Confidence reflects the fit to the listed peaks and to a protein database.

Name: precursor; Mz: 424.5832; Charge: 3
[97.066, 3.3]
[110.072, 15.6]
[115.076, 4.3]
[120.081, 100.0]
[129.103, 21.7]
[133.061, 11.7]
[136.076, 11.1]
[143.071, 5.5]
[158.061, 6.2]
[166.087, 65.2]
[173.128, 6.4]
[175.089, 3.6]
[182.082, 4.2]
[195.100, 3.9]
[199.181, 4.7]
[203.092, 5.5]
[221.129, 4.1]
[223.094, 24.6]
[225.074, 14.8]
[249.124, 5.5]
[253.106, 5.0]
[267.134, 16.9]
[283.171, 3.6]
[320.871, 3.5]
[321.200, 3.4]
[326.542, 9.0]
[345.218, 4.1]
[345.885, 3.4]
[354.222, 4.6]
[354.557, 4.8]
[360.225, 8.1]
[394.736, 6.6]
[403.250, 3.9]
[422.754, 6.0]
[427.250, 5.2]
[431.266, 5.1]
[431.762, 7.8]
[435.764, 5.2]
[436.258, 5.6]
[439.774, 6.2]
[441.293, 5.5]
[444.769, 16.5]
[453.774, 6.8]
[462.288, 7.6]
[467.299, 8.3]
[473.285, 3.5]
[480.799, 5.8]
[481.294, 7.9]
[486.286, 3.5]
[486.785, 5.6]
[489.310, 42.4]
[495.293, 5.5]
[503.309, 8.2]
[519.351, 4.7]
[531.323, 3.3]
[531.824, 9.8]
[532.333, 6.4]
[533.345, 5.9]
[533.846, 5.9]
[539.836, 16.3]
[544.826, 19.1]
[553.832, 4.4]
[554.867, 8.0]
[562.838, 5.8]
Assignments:
166.087 y1 +F
267.134 y2 +T
403.250 b7²⁺
453.774 b8²⁺ +T
503.309 b9²⁺ +V
553.832 b10²⁺ +T
249.124 y2-H2O
394.736 b7-NH3²⁺
444.769 b8-H2O²⁺
544.826 b10-H2O²⁺
110.072 imm H
120.081 imm F
Match: VARRHGKTVTF (85%)
Modified residues: none
Share of listed intensity explained: 41%
Bond coverage: 4 of 10
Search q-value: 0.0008
Protein match: Glutamine synthetase (glnA, A0A0K2G9R8)
Protein's organism: Nitrospira moscoviensis
Observed mass: 1270.728 Da
Termini: one end was not made by the enzyme
Residues the ladder does not order: V1-K7

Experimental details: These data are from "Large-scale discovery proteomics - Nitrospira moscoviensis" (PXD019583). In terms of species, the sample is from Nitrospira moscoviensis. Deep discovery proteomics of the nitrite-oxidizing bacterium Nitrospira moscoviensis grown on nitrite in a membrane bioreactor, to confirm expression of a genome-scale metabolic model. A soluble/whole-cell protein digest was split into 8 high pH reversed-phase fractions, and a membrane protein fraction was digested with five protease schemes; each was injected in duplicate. The peptides result from digestion with chymotrypsin. Instrument | Q Exactive.